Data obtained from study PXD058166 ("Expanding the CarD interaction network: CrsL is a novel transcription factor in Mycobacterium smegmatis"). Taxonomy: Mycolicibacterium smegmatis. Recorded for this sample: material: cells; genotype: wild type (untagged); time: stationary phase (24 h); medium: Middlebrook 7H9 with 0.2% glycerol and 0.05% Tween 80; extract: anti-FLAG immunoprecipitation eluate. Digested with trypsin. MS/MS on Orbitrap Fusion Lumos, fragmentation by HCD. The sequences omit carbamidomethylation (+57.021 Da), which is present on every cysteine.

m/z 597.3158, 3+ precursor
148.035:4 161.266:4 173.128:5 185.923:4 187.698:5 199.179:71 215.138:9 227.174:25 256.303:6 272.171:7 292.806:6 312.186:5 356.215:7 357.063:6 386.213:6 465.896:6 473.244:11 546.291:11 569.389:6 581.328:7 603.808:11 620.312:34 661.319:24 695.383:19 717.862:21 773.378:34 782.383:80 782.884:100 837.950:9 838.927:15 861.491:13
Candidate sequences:
- LIEIDDTEKIFSNPR: 0.99
Formula: C79H128N20O27
Calculated mass: 1788.9258 Da
Mass error: -0.1 ppm
Bond coverage: 11 of 14
Source protein: Phosphate import ATP-binding protein PstB (pstB, A0R4C0)
Protein's organism: Mycolicibacterium smegmatis
Neutral mass: 1788.926 Da
Residues whose order the peaks leave open: T7-E8, K9-I10, P14-R15
Identified fragments: 199.179 -> a2, 227.174 -> b2, 272.171 -> y2, 356.215 -> b3, 386.213 -> y3, 473.244 -> y4, 546.291 -> y9(2+), 603.808 -> y10(2+), 620.312 -> y5, 661.319 -> y11(2+), 717.862 -> y12(2+), 773.378 -> y13-18(2+), 782.383 -> y13(2+), 782.884 -> y13(2+) M+1, 838.927 -> y14(2+), 861.491 -> y7